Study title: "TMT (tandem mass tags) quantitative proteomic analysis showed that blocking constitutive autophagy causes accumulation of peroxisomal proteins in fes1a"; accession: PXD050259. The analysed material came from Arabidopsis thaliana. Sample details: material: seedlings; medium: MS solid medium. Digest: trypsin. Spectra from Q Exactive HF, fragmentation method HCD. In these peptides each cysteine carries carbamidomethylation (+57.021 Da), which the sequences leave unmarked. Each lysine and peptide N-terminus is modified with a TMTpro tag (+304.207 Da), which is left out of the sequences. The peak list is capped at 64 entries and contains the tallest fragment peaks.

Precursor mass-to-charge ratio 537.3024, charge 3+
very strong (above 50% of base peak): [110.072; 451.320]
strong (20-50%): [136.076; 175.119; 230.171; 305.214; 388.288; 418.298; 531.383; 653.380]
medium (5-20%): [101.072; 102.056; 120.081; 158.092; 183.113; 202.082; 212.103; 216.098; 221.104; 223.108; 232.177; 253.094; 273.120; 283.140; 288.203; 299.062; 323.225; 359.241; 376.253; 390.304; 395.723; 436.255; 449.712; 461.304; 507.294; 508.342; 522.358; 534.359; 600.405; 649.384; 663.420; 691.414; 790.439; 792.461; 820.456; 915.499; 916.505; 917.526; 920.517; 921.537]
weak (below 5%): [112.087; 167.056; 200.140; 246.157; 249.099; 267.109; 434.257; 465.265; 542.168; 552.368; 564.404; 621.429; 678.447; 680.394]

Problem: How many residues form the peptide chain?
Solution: The peptide has 8 residues.

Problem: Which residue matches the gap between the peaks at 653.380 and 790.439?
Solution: The gap is 137.059, which matches histidine (H), residue mass 137.059.

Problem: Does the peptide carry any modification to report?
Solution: The answer is no.

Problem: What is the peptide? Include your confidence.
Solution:
1. LLCEHDSK (99%)

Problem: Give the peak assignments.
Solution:
imm. E: 102.06
imm. H: 110.07
cleaved tag: 305.21
a1+: 390.30
y4++: 395.72
b1+: 418.30
y1+: 451.32
b2+: 531.38
internal CEHD: 542.17
y3+: 653.38
a3+: 663.42
b3+: 691.41
y4+: 790.44
a4+: 792.46
b4+: 820.46

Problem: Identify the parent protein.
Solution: Protein arginine N-methyltransferase 1.5 (PMRT15, Q8GWT4), residues 187 to 194; the same sequence is also encoded elsewhere (other genes: 3).